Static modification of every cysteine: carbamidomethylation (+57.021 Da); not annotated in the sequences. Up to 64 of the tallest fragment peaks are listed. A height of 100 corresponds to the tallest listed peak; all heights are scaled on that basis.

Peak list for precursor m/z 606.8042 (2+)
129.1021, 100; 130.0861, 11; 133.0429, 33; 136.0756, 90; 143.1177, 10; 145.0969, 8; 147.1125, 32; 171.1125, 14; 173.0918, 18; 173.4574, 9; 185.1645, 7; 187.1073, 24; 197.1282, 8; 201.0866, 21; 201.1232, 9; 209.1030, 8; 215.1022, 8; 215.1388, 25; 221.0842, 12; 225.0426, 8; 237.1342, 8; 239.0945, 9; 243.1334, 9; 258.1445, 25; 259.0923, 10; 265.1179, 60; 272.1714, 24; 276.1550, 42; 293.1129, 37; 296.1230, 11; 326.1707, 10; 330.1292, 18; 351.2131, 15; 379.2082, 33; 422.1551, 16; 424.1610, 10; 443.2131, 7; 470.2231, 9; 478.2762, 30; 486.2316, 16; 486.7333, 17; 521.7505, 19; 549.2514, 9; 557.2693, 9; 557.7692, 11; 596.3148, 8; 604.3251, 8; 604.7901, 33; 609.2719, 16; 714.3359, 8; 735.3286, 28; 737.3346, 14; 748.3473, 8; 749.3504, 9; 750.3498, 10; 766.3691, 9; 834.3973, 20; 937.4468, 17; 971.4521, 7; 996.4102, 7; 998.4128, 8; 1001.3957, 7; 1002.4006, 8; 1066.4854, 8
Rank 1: VAAHVWSADEK
Match confidence: near certain, 99%
Chemical formula: C54H81N15O17; Explained intensity: 41%; Cleavages seen: 8 of 10; Organism: Escherichia coli
Fragment annotation: [(147.1125, "y1"), (276.1550, "y2"), (549.2514, "y5"), (735.3286, "y6"), (834.3973, "y7"), (971.4521, "y8"), (486.2316, "y8++"), (521.7505, "y9++"), (557.2693, "y10++"), (171.1125, "b2"), (379.2082, "b4"), (478.2762, "b5"), (937.4468, "b9"), (1066.4854, "b10"), (129.1021, "y1-H2O"), (130.0861, "y1-NH3"), (258.1445, "y2-H2O"), (143.1177, "a2"), (351.2131, "a4"), (486.7333, "y8++ isotope"), (557.7692, "y10++ isotope")]

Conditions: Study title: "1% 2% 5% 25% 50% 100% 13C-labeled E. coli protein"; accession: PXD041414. Sample species: Escherichia coli. The protease used was trypsin. Acquisition details: instrument Orbitrap Fusion, fragmentation HCD.